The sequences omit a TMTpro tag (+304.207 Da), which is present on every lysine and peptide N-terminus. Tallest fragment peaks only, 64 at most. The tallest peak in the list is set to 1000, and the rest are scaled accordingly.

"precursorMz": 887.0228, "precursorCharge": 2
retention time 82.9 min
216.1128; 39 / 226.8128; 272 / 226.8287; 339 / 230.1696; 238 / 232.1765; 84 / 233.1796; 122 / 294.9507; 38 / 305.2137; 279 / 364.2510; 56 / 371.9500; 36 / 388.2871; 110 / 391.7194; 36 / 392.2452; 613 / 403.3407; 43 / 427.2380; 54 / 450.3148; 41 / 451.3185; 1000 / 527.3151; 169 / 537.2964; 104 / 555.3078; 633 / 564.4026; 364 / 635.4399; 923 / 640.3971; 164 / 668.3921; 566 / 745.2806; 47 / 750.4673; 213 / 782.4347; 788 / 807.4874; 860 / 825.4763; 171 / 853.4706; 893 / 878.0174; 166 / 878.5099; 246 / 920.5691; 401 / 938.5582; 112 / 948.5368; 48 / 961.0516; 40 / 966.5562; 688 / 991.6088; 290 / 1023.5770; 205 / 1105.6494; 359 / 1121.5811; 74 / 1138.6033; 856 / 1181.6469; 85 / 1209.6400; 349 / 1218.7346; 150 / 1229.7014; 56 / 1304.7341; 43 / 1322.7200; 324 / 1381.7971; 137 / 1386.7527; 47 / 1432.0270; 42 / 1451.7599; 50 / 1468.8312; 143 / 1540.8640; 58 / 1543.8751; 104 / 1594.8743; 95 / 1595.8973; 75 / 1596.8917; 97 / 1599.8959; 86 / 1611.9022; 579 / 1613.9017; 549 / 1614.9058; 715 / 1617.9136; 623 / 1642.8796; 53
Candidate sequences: {"SYLNALGDALK": 0.99}
Modified residues: only the fixed ones
Chemical formula: C68[13C]14H135N15[15N]4O23
Calculated mass: 1772.0329 Da
Error: -1.1 ppm
Bonds covered: 10 of 10
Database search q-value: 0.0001
Neutral mass: 1772.031 Da
Ions assigned: 451.3185 -> y1 +K, 564.4026 -> y2 +L, 635.4399 -> y3 +A, 750.4673 -> y4 +D, 807.4874 -> y5 +G, 920.5691 -> y6 +L, 991.6088 -> y7 +A, 1105.6494 -> y8 +N, 1218.7346 -> y9 +L, 1381.7971 -> y10 +Y, 392.2452 -> b1 +S, 555.3078 -> b2 +Y, 668.3921 -> b3 +L, 782.4347 -> b4 +N, 853.4706 -> b5 +A, 966.5562 -> b6 +L, 1023.5770 -> b7 +G, 1138.6033 -> b8 +D, 1209.6400 -> b9 +A, 1322.7200 -> b10 +L, 537.2964 -> b2-H2O, 948.5368 -> b6-H2O, 1121.5811 -> b8-NH3, 364.2510 -> a1, 527.3151 -> a2, 640.3971 -> a3, 825.4763 -> a5, 938.5582 -> a6, 1181.6469 -> a9, 878.0174 -> prec-H2O²⁺, 878.5099 -> prec-NH3²⁺, 305.2137 -> tag ion

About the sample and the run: Cleaved with trypsin. Measured on Orbitrap Fusion Lumos.